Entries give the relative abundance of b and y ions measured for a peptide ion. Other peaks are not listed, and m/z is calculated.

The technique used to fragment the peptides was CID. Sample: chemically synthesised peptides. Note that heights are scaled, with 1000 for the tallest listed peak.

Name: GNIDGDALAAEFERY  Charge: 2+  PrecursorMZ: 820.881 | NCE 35
285.156 , 17 b3
338.182 , 123 y2
400.183 , 38 b4
443.209 , 1 y7^2
457.204 , 10 b5
467.225 , 131 y3
535.269 , 3 y9^2
572.231 , 71 b6
614.293 , 565 y4
621.293 , 10 y11^2
643.268 , 91 b7
678.807 , 9 y12^2
730.344 , 628 b14^2
735.349 , 138 y13^2
743.336 , 548 y5
756.352 , 335 b8
792.370 , 76 y14^2
814.373 , 284 y6
827.389 , 43 b9
885.410 , 1000 y7
898.427 , 245 b10
998.494 , 401 y8
1027.469 , 300 b11
1069.531 , 263 y9
1174.537 , 97 b12
1184.558 , 67 y10
1241.580 , 196 y11
1303.580 , 110 b13
1356.607 , 200 y12
1459.681 , 6 b14
1469.691 , 10 y13

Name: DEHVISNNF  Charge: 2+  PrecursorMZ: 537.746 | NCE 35
166.086 , 167 y1
241.106 , 6 b4^2
245.077 , 38 b2
280.129 , 165 y2
341.164 , 5 b6^2
382.136 , 34 b3
394.172 , 70 y3
398.185 , 24 b7^2
455.207 , 1000 b8^2
480.233 , 33 y8^2
481.204 , 695 y4
594.288 , 895 y5
681.320 , 120 b6
693.357 , 21 y6
795.363 , 164 b7
830.416 , 21 y7
909.406 , 496 b8
959.458 , 2 y8

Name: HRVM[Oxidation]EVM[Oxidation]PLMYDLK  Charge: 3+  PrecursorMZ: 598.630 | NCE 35
197.121 , 21 b3^2
260.197 , 308 y2
294.167 , 54 b2
335.160 , 50 b5^2
335.167 , 50 y5^2
375.224 , 21 y3
384.695 , 330 b6^2
391.709 , 16 y6^2
393.236 , 102 b3
440.236 , 202 y7^2
458.212 , 852 b7^2
506.739 , 58 b8^2
513.754 , 133 y8^2
538.287 , 111 y4
540.271 , 86 b4
563.281 , 209 b9^2
563.288 , 209 y9^2
628.801 , 116 b10^2
669.314 , 165 b5
669.328 , 165 y5
710.333 , 43 b11^2
767.846 , 1000 b12^2
768.382 , 1000 b6
782.412 , 81 y6
824.388 , 161 b13^2
828.912 , 16 y13^2
879.464 , 549 y7
915.418 , 168 b7
1012.470 , 17 b8
1026.500 , 89 y8
1125.554 , 9 b9
1125.568 , 9 y9
1254.611 , 3 y10

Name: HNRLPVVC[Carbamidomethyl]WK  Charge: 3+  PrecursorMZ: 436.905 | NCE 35
147.113 , 37 y1
167.100 , 1 y2^2
204.609 , 95 b3^2
247.115 , 106 y3^2
252.109 , 41 b2
261.151 , 85 b4^2
296.649 , 11 y4^2
309.677 , 66 b5^2
333.192 , 44 y2
346.183 , 8 y5^2
359.211 , 202 b6^2
394.710 , 109 y6^2
408.210 , 39 b3
408.746 , 168 b7^2
451.252 , 8 y7^2
488.761 , 385 b8^2
493.223 , 80 y3
521.294 , 49 b4
529.302 , 109 y8^2
581.801 , 174 b9^2
586.324 , 1000 y9^2
592.291 , 247 y4
618.347 , 5 b5
691.360 , 57 y5
717.415 , 37 b6
788.412 , 116 y6
816.484 , 53 b7
901.496 , 8 y7
976.515 , 15 b8

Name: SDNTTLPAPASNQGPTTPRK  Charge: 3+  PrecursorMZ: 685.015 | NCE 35
200.637 , 1 y3^2
203.066 , 1 b2
303.214 , 1 y2
317.109 , 5 b3
350.211 , 1 y6^2
378.722 , 2 y7^2
400.267 , 13 y3
418.157 , 24 b4
442.751 , 1 y8^2
499.773 , 1 y9^2
501.314 , 27 y4
519.205 , 21 b5
543.289 , 2 y10^2
602.362 , 1 y5
627.333 , 27 y12^2
632.289 , 86 b6
662.852 , 13 y13^2
699.415 , 2 y6
711.378 , 1000 y14^2
729.341 , 2 b7
756.436 , 3 y7
767.920 , 274 y15^2
800.378 , 2 b8
818.444 , 237 y16^2
868.968 , 77 y17^2
925.990 , 51 y18^2
953.966 , 1 b19^2
968.468 , 1 b10
983.503 , 1 y19^2
998.538 , 1 y9
1055.500 , 1 b11
1085.570 , 1 y10
1253.660 , 1 y12
1297.602 , 1 b13
1324.697 , 1 y13
1421.750 , 1 y14

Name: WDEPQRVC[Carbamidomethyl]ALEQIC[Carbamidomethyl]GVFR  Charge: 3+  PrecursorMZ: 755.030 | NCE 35
239.642 , 6 y4^2
302.114 , 79 b2
319.658 , 22 y5^2
322.187 , 206 y2
376.200 , 35 y6^2
406.688 , 10 b6^2
421.256 , 42 y3
431.156 , 157 b3
440.229 , 31 y7^2
456.222 , 41 b7^2
478.277 , 376 y4
504.750 , 31 y8^2
528.209 , 36 b4
536.237 , 60 b8^2
561.292 , 56 y9^2
571.756 , 165 b9^2
628.298 , 288 b10^2
638.308 , 1000 y5
656.267 , 25 b5
676.826 , 68 y11^2
692.819 , 375 b11^2
726.360 , 40 y12^2
751.392 , 31 y6
804.411 , 178 y13^2
812.369 , 69 b6
813.391 , 662 b13^2
868.440 , 28 y14^2
879.451 , 479 y7
893.406 , 255 b14^2
911.437 , 117 b7
916.967 , 760 y15^2
921.917 , 71 b15^2
971.451 , 382 b16^2
1008.493 , 340 y8
1039.001 , 70 y17^2
1044.985 , 75 b17^2
1071.468 , 44 b8
1121.577 , 78 y9
1142.505 , 61 b9
1192.614 , 65 y10
1255.589 , 109 b10
1352.645 , 27 y11
1384.631 , 58 b11
1451.713 , 5 y12
1512.690 , 17 b12
1625.774 , 6 b13